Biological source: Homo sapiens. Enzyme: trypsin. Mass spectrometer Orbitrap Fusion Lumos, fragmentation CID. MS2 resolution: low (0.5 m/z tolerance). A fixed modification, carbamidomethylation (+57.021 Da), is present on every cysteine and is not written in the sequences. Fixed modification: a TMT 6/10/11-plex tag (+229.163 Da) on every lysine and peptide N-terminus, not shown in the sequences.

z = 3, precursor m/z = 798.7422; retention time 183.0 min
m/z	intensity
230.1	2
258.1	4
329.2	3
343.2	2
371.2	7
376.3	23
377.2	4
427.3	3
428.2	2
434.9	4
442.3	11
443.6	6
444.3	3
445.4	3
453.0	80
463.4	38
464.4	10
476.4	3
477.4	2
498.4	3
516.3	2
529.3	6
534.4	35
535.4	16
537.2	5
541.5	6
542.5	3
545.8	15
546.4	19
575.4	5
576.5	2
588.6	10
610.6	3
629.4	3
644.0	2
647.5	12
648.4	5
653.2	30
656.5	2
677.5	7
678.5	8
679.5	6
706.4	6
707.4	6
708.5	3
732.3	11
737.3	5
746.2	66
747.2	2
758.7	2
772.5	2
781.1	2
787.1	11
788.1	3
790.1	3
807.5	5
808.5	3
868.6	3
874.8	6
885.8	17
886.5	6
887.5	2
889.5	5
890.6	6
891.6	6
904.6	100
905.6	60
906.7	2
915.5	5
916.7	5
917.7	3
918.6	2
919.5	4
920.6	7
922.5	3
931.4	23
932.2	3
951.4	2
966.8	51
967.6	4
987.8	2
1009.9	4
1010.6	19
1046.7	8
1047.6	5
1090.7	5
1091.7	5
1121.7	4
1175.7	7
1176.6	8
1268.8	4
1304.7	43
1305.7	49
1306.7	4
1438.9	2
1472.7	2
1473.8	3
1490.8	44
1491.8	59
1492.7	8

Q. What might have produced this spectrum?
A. VIVDGSDMEEWPCIASK (99%)

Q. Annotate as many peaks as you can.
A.
904.6 → y6+
453.0 → y6++
746.2 → b11++
905.6 → y6+ isotope
966.8 → b15++
1490.8 → b11+
1304.7 → b10+
463.4 → y2+
534.4 → y3+
653.2 → b10++
376.3 → y1+
931.4 → b14++
535.4 → y3+ isotope
545.8 → y7++
647.5 → y4+
442.3 → b2+
464.4 → y2+ isotope
588.6 → b9++
1046.7 → b8+
1175.7 → b9+
541.5 → b3+
886.5 → y6-H2O+
915.5 → b7+
1047.6 → b8+ isotope
1090.7 → y7+
648.4 → y4+ isotope
807.5 → y5+
377.2 → y1+ isotope
542.5 → b3+ isotope
329.2 → b1+
1472.7 → b11-H2O+
656.5 → b4+
516.3 → y3-H2O+

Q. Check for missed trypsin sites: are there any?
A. No missed cleavages.

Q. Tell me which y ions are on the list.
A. y1, y2, y3, y4, y5, y6 and y7.